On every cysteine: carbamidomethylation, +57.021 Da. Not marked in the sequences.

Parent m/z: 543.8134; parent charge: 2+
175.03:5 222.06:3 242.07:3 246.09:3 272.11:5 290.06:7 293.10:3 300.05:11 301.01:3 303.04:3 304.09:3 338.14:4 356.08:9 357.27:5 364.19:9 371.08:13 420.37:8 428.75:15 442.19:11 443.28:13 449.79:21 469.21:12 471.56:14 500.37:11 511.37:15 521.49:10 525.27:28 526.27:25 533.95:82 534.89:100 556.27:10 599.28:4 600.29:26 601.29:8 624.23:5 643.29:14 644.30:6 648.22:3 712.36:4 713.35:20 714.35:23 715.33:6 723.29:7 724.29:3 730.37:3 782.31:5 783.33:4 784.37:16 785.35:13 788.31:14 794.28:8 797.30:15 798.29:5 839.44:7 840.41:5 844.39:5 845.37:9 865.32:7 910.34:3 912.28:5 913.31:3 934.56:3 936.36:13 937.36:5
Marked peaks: 222.06 -> y2 | 293.10 -> y3 | 364.19 -> y4 | 600.29 -> y6 | 713.35 -> y7 | 784.37 -> y8 | 443.28 -> y9(2+) | 500.37 -> y11(2+) | 303.04 -> b4 | 624.23 -> b7 | 723.29 -> b8 | 794.28 -> b9 | 865.32 -> b10 | 936.36 -> b11 | 356.08 -> b5-18 | 469.21 -> b6-18 | 534.89 -> precursor-18(2+) | 601.29 -> y6+i | 724.29 -> b8+i | 937.36 -> b11+i
Likeliest peptide: SGGTALHVAAAK(+4.03), probability 99%
Modifications: a SILAC label on K12 | Monoisotopic mass: 1085.6131 Da | Precursor error: -0.8 ppm | Cleavages seen: 10 of 11 | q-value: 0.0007 | Protein: Protein phosphatase 1 regulatory subunit 12A (PPP1R12A, O14974) | Position in protein: 198-209 | Organism: Homo sapiens | Precursor neutral mass: 1085.612 Da | Stretches of unproven order: none

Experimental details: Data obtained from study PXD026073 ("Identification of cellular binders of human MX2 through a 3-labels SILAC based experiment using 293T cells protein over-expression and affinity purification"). Species of origin: Homo sapiens. Sample details: strain: 293T; material: cell lysate; extract: streptavidin affinity purification. Peptides were generated by digestion with trypsin. The instrument used was LTQ Orbitrap Velos. MS2 resolution: low (0.5 m/z tolerance).